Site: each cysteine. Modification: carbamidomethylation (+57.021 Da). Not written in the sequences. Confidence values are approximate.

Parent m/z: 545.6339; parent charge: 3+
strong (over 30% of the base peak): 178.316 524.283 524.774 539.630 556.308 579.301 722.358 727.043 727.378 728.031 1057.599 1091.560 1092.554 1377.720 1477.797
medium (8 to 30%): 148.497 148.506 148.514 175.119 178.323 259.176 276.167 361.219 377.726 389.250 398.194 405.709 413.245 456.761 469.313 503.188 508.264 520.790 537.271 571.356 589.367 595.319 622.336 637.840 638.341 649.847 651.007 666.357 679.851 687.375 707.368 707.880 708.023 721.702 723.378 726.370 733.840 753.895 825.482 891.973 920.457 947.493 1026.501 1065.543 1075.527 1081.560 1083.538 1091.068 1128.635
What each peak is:
ion	m/z
y1	175.12
c2	259.18
y3	361.22
y8 2+	405.71
z4	508.26
y4	524.28
prec-H2O 3+	539.63
c5	571.36
z5	579.30
y5	595.32
y6	666.36
y7	723.38
b8	825.48
c11	1057.60
z11	1065.54
y11	1081.56
c12	1128.64
z14	1377.72
c15	1477.80
Sequences that fit: {"LQLAQSLASGAAYVSR": "99%"}
Mods: none; Chemical formula: C71H119N21O23; Cleavages seen: 9 of 15

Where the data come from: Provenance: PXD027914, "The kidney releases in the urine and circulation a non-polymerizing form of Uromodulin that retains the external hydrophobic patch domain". Sample details: organism: Homo sapiens; method: Orbitrap Fusion Lumos, trypsin digest, EThcD. Protease for the digest: trypsin. Fragment ions were generated by EThcD.